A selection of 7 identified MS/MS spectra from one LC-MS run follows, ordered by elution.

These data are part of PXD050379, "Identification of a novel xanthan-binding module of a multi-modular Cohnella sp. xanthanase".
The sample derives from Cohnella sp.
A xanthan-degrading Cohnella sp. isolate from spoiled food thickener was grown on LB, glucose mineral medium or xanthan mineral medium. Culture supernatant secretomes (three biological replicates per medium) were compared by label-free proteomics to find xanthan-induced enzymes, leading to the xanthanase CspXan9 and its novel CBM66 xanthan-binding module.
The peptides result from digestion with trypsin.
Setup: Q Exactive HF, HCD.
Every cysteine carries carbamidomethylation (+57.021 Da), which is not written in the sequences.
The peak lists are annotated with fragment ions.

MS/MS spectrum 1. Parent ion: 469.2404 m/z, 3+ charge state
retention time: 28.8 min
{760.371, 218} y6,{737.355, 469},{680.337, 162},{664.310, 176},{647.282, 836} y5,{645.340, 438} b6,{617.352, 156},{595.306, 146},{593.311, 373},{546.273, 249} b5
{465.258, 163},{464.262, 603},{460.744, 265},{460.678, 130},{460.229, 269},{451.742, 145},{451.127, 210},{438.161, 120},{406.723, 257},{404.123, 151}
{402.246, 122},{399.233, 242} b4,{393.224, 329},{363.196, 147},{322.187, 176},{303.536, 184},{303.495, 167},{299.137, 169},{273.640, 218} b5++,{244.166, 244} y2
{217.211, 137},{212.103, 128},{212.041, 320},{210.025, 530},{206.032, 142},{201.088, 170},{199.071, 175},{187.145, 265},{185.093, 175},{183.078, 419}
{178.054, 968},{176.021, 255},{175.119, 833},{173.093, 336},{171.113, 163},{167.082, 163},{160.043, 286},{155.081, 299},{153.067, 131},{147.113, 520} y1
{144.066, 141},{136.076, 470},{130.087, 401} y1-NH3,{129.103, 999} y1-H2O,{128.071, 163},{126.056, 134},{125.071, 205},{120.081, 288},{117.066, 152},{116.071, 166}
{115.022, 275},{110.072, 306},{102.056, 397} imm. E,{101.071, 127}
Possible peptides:
1. KGNVM(ox)VICENPK at M+1 (99%)
Modified residues: oxidation on M5 | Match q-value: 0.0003

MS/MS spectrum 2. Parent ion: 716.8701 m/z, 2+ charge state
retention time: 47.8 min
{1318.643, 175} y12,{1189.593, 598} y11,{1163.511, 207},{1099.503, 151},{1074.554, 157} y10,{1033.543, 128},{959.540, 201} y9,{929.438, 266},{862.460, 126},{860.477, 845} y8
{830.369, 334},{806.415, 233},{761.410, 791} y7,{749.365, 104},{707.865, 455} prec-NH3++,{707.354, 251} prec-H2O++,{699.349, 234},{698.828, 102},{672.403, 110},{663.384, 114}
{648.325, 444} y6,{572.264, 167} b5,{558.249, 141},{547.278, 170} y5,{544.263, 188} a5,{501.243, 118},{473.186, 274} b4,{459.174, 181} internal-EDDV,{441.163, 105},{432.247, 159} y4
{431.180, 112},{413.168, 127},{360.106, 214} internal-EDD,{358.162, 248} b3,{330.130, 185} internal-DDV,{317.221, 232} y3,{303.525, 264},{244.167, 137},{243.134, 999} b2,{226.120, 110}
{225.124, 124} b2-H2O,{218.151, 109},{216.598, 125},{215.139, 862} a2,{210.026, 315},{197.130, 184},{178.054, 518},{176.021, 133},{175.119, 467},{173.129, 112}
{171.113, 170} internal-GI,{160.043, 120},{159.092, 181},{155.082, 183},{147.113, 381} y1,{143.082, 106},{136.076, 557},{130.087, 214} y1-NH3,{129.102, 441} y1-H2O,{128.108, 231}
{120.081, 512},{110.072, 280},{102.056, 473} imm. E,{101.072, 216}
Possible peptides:
1. IEDDVVLTDDGIK at M+1 (99%)
Modified residues: none | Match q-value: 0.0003

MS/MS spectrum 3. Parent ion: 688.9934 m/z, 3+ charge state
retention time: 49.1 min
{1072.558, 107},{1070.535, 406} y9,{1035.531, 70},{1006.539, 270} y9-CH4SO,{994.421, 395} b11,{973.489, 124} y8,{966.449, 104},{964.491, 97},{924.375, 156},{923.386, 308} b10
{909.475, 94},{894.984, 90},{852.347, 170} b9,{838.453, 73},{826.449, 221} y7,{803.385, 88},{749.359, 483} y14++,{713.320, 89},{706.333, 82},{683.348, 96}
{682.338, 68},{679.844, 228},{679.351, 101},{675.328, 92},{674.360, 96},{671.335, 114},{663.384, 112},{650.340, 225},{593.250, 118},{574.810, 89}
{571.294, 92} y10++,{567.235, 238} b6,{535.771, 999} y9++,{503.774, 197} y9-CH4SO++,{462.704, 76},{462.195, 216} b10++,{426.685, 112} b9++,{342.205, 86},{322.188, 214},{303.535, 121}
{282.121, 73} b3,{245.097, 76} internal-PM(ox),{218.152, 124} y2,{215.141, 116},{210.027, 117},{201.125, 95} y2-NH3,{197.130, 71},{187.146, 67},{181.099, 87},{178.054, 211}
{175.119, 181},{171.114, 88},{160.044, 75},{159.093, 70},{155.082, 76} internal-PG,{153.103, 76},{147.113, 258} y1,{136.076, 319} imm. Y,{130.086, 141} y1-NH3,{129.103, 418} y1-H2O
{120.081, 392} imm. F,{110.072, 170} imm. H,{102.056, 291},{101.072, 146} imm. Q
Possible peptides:
1. SGHPGMPMGAAPM(ox)GYQLFAK at M+1 (90%)
Modified residues: oxidation on M13 | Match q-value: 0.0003

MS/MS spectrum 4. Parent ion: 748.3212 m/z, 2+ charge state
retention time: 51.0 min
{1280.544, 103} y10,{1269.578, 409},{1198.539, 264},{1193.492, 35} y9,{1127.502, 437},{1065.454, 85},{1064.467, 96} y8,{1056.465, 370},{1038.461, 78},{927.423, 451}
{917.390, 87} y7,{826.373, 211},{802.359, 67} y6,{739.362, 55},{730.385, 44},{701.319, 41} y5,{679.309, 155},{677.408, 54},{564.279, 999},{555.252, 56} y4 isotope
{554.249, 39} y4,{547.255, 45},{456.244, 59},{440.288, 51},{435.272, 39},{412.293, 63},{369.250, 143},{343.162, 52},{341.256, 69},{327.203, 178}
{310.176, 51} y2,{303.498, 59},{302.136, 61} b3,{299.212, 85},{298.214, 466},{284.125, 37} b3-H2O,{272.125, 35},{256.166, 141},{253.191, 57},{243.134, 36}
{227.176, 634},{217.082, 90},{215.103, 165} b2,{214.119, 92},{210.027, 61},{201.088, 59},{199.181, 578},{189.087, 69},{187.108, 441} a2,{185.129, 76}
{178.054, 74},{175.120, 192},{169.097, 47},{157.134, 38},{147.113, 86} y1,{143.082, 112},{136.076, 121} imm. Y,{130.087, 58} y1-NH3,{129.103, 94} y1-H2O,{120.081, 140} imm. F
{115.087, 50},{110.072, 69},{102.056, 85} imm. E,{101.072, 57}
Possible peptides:
1. DVSEFDTFDEYK at M+1 (99%)
Modified residues: none | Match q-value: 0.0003

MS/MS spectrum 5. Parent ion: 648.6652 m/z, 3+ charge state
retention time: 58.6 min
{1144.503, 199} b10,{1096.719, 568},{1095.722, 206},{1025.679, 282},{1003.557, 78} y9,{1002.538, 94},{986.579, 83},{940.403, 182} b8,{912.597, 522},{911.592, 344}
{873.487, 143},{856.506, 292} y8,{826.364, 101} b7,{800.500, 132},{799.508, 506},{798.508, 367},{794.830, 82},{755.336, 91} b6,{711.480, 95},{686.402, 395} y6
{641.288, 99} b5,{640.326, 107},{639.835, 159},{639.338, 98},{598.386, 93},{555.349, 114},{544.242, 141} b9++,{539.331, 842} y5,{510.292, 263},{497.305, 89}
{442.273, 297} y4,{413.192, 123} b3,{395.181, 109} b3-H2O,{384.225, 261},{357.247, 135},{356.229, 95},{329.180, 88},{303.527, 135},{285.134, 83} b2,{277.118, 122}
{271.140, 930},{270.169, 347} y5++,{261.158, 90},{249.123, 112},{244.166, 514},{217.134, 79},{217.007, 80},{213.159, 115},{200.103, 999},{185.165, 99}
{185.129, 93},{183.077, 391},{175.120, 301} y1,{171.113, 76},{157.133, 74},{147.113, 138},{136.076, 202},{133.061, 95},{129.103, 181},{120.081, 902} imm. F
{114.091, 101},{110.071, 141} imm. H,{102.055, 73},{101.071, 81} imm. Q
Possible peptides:
1. HFQPMNANFGLFPPLGR at M+1 (99%)
Modified residues: none | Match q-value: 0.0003

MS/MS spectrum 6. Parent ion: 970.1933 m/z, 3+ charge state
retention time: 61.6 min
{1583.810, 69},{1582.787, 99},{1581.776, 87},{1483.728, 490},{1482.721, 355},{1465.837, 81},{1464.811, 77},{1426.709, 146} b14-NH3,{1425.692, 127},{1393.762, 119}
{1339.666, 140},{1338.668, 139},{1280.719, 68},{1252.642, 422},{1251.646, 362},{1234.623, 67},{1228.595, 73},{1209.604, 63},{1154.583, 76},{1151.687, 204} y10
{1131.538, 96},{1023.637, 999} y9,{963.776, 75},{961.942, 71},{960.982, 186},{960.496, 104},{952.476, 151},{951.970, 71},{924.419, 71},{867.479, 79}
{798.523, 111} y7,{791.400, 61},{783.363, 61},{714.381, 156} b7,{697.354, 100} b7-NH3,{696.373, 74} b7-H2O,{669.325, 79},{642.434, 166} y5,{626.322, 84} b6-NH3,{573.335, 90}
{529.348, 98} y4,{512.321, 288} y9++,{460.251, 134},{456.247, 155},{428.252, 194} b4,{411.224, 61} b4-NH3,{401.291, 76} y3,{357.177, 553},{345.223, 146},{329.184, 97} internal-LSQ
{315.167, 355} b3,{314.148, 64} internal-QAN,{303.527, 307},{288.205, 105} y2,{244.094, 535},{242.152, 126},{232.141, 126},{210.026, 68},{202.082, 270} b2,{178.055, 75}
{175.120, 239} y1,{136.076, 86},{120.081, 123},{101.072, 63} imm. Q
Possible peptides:
1. SNILSQAAQAM(ox)LAQANQQPQGVLQLLR at M+1 (90%)
Modified residues: oxidation on M11 | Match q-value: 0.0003

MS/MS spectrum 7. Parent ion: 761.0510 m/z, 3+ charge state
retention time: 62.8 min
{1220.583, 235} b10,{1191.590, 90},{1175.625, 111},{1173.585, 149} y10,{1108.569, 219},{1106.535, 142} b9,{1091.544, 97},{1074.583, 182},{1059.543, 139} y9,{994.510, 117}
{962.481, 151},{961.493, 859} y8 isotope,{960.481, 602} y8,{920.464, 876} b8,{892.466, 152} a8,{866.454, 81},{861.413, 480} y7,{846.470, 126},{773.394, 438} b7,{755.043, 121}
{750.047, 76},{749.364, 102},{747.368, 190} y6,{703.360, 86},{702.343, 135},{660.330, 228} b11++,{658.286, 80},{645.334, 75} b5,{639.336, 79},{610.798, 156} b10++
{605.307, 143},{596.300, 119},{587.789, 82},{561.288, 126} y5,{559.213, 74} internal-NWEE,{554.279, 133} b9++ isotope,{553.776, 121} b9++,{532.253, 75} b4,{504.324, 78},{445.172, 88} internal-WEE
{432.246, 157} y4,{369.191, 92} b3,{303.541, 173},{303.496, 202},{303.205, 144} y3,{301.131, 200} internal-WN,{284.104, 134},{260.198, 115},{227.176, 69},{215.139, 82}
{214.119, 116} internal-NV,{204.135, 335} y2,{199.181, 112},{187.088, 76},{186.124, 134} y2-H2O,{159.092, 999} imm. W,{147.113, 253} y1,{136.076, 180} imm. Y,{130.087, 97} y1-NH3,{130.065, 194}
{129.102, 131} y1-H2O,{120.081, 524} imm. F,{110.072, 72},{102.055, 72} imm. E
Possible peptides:
1. RPDYIGAFWNVVNWEEVGK at M+2 (99%)
Modified residues: none | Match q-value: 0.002